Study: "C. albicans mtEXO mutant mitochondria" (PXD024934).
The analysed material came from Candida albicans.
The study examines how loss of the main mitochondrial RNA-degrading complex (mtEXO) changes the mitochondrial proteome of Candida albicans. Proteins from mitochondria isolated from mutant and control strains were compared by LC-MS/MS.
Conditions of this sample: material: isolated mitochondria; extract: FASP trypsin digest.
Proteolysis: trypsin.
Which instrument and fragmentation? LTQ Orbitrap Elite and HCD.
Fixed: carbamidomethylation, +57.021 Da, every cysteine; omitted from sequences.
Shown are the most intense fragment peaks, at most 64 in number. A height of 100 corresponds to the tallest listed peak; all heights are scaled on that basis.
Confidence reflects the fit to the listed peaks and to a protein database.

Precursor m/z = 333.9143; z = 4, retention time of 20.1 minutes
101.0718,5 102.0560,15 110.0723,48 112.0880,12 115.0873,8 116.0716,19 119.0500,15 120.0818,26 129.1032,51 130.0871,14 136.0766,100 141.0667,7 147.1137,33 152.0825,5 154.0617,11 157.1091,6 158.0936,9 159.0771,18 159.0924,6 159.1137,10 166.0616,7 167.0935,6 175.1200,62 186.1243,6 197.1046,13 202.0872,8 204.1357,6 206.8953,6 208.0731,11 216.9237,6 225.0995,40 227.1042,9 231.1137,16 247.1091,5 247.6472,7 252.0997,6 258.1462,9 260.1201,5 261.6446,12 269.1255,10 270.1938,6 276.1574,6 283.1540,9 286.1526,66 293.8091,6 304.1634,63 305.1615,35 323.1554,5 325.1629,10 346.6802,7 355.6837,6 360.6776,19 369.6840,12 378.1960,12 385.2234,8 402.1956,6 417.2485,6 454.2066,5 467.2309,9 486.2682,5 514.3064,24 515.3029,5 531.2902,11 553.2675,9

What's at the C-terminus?
That is arginine (R).

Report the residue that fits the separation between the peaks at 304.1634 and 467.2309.
The peaks are 163.0675 apart, matching tyrosine (Y) with residue mass 163.0633.

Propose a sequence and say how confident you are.
SHLRDEQYER (0.99)

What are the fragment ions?
Q immonium (101.07) | E immonium (102.06) | H immonium (110.07) | R-17 immonium (112.09) | Y immonium (136.08) | y1-18 (157.11) | y1-17 (158.09) | y1 (175.12) | a2 (197.10) | b2 (225.10) | b4(2+) (247.65) | internal-LR (270.19) | y2-18 (286.15) | y2 (304.16) | b5(2+) (305.16) | b6-18(2+) (360.68) | b6(2+) (369.68) | internal-LRD (385.22) | y3 (467.23)

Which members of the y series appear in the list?
y1, y2 and y3.

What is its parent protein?
Uncharacterized protein (NUO4, Q5A785), residues 84 to 93.